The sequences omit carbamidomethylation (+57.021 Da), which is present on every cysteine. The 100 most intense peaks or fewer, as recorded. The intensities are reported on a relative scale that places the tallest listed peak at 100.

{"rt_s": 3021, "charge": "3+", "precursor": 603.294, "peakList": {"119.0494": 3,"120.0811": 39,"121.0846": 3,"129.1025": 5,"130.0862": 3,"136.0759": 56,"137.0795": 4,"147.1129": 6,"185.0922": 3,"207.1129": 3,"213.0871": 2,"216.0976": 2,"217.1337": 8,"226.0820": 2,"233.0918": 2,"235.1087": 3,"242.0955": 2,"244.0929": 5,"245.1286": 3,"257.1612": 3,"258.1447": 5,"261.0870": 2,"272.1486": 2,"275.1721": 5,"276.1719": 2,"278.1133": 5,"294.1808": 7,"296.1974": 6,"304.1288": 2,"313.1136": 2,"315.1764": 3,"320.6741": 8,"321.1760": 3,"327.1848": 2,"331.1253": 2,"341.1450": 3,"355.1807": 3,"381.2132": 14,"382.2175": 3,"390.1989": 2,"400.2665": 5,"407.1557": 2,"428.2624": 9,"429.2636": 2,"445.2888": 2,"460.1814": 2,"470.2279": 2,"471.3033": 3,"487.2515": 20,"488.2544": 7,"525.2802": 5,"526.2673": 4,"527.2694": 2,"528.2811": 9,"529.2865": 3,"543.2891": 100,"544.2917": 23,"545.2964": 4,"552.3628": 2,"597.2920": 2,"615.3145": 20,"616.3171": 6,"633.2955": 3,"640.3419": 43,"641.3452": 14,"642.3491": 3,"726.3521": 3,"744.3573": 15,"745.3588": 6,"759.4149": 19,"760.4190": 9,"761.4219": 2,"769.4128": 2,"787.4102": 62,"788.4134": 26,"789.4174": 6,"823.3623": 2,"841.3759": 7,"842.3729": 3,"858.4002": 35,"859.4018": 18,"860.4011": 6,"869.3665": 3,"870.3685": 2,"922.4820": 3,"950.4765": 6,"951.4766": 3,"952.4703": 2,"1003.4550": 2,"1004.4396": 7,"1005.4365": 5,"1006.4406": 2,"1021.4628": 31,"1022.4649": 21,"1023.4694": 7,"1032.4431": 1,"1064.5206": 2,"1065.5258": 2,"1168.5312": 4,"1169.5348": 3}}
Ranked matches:
1. RGTIDPFYNESFSFK (prob. 0.99)
Calculated mass: 1806.8577 Da
Species: Homo sapiens
Residues the ladder does not order: R1-T3
Marked peaks:
imm F 120.0811
imm F isotope 121.0846
y1-H2O 129.1025
y1-NH3 130.0862
imm Y 136.0759
imm Y isotope 137.0795
y1 147.1129
int(DP-CO) 185.0922
int(SF-CO) 207.1129
int(DP) 213.0871
int(NE-CO) 216.0976
int(PF-CO) 217.1337
int(NE-H2O) 226.0820
int(SF) 235.1087
int(NE) 244.0929
int(PF) 245.1286
b5++ 272.1486
y2-H2O 276.1719
int(YN) 278.1133
y2 294.1808
int(NES-H2O) 313.1136
b3 315.1764
b6++ 320.6741
b6++ isotope 321.1760
int(NES) 331.1253
y3 381.2132
y3 isotope 382.2175
a4 400.2665
int(YNE) 407.1557
b4 428.2624
b4 isotope 429.2636
b5-H2O 525.2802
b5-NH3 526.2673
b5-NH3 isotope 527.2694
y4 528.2811
y4 isotope 529.2865
b5 543.2891
b5 isotope 544.2917
b5 2nd isotope 545.2964
y5 615.3145
y5 isotope 616.3171
y10++ 633.2955
b6 640.3419
b6 isotope 641.3452
b6 2nd isotope 642.3491
y6-H2O 726.3521
y6 744.3573
y6 isotope 745.3588
a7 759.4149
a7 isotope 760.4190
a7 2nd isotope 761.4219
b7 787.4102
b7 isotope 788.4134
b7 2nd isotope 789.4174
y7-NH3 841.3759
y7-NH3 isotope 842.3729
y7 858.4002
y7 isotope 859.4018
y7 2nd isotope 860.4011
a8 922.4820
b8 950.4765
b8 isotope 951.4766
y8-H2O 1003.4550
y8-NH3 1004.4396
y8-NH3 isotope 1005.4365
y8-NH3 2nd isotope 1006.4406
y8 1021.4628
y8 isotope 1022.4649
y8 2nd isotope 1023.4694
b9 1064.5206
b9 isotope 1065.5258
y9 1168.5312
y9 isotope 1169.5348

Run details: The analysed material came from Homo sapiens. The spectra were recorded with HCD fragmentation.